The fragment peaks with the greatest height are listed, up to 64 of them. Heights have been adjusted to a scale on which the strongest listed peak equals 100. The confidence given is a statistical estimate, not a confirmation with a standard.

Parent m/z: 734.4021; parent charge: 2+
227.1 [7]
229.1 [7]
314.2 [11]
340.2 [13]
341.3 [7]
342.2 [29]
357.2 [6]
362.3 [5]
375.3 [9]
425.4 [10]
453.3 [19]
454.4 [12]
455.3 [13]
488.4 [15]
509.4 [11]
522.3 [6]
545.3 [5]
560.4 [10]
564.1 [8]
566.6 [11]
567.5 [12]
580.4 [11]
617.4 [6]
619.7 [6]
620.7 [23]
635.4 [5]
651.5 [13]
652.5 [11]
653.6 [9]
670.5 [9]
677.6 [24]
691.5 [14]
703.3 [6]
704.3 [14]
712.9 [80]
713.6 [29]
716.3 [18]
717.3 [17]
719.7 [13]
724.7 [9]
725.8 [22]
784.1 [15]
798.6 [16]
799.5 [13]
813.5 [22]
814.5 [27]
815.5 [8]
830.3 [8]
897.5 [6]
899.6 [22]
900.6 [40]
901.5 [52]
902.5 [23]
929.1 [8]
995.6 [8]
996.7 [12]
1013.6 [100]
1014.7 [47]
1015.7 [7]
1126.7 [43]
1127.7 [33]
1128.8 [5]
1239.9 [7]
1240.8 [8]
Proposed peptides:
  (carb)-ANLINTFAAFSKK (prob. 0.80)
Measured neutral mass: 1466.790 Da
Assignments: 1013.6: y9 | 1014.7: y9 iso1 | 1126.7: y10 | 1127.7: y10 iso1 | 342.2: b3 | 677.6: y12^2 | 620.7: y11^2 | 899.6: y8 | 725.8: parent-18^2 | 798.6: y7 | 455.3: b4 | 651.5: y6 | 509.4: y4 | 314.2: a3 | 580.4: y5 | 670.5: b6 | 995.6: y9-18 | 564.1: y10^2 | 1239.9: y11 | 229.1: b2 | 362.3: y3

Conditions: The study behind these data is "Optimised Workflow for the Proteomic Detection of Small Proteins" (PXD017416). Derived from Bacillus subtilis subsp. subtilis str. 168. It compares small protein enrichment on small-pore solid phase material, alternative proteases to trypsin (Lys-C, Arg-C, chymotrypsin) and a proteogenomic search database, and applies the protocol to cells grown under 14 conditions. Sample details: strain: 168 trp+; material: cells; extract: Lys-C digest; method: LTQ Orbitrap Elite, CID. Digest: trypsin. These are CID spectra. Low-resolution MS/MS; allow 0.5 m/z on fragment masses.